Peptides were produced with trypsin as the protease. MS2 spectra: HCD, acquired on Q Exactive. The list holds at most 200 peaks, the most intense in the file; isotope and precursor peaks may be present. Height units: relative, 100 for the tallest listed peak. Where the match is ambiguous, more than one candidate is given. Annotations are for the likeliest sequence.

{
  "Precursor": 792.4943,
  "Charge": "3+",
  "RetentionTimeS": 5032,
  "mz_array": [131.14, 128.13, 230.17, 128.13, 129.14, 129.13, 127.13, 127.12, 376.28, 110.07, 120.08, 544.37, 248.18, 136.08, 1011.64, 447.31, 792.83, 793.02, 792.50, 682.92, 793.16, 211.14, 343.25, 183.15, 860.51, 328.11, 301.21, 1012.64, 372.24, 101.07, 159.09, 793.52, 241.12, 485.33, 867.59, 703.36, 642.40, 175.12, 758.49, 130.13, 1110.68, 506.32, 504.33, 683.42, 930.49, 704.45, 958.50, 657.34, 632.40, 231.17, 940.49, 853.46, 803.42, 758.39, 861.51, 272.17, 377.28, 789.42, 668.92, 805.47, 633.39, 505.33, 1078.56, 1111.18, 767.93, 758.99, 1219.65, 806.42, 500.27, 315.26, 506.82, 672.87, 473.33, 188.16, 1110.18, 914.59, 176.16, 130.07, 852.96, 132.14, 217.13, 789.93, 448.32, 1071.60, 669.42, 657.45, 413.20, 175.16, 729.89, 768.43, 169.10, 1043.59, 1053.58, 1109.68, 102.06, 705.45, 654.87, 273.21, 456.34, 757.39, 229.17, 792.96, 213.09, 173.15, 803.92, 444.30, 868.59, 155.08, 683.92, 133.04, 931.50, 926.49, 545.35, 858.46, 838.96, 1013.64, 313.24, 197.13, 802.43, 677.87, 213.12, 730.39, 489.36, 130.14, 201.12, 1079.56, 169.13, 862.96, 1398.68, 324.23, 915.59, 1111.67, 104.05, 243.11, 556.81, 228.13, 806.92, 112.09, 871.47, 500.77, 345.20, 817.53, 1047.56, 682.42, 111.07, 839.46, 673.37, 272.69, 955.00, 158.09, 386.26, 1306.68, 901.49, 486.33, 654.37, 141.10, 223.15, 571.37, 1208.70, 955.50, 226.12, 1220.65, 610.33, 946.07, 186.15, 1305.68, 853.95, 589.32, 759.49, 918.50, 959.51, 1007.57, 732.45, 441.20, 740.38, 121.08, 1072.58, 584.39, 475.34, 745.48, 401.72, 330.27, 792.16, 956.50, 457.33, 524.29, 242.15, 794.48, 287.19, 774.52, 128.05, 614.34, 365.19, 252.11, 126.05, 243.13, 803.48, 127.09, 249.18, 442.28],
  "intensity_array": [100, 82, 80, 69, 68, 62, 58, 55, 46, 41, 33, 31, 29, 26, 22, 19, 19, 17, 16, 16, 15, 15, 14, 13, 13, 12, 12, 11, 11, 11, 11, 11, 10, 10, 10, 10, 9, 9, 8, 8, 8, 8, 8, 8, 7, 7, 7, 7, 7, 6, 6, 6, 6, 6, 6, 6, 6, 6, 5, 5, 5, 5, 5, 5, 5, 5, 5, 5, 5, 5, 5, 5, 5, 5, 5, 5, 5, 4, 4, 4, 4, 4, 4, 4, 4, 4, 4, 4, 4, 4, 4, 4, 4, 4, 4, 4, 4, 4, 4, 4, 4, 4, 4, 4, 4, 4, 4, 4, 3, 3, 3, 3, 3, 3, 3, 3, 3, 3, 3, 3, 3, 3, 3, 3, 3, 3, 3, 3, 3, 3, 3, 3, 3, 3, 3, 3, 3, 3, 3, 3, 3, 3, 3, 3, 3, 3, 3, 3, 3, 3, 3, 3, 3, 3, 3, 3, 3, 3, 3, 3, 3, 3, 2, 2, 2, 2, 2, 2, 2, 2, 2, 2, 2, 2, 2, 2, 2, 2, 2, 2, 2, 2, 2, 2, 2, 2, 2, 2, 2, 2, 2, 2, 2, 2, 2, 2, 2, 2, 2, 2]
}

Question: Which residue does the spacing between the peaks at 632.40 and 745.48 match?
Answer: gap=113.08; residue=leucine or isoleucine (L/I); residue mass=113.08

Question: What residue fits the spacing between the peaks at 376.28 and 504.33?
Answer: That is a gap of 128.05, so it matches glutamine (Q) (residue mass 128.06).

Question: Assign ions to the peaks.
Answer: 376.28 y1 +K[+229.1629] | 504.33 y2 +Q | 704.45 y4 +SI | 817.53 y5 +L | 914.59 y6 +P | 1011.64 y7 +P | 506.32 y7 2+ | 758.49 y9 2+ +FK[+229.1629] | 946.07 y12 2+ +FLD | 301.21 b1 +[+229.1629]-A | 372.24 b2 +A | 485.33 b3 +L | 632.40 b4 +F | 745.48 b5 +L | 860.51 b6 +D | 1007.57 b7 +F | 682.92 b8 2+ +K[+229.1629] | 273.21 a1 | 457.33 a3 | 101.07 imm Q | 120.08 imm F | 230.17 whole tag | 127.12 reporter ion | 127.13 reporter ion | 128.13 reporter ion | 128.13 reporter ion | 129.13 reporter ion | 129.14 reporter ion | 130.13 reporter ion | 130.14 reporter ion | 131.14 reporter ion | 121.08 imm F 13C | 132.14 reporter ion 13C | 231.17 whole tag 13C | 377.28 y1 13C | 486.33 b3 13C | 505.33 y2 13C | 506.82 y7 2+ 13C | 633.39 b4 13C | 683.42 b8 2+ 13C | 683.92 b8 2+ 13C2 | 705.45 y4 13C | 758.99 y9 2+ 13C | 759.49 y9 2+ 13C2 | 861.51 b6 13C | 915.59 y6 13C | 1012.64 y7 13C | 1013.64 y7 13C2

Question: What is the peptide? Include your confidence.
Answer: [+229.1629]-AALFLDFK[+229.1629]PPLSIQK[+229.1629]
Assignment confidence: 0.99
Next best: -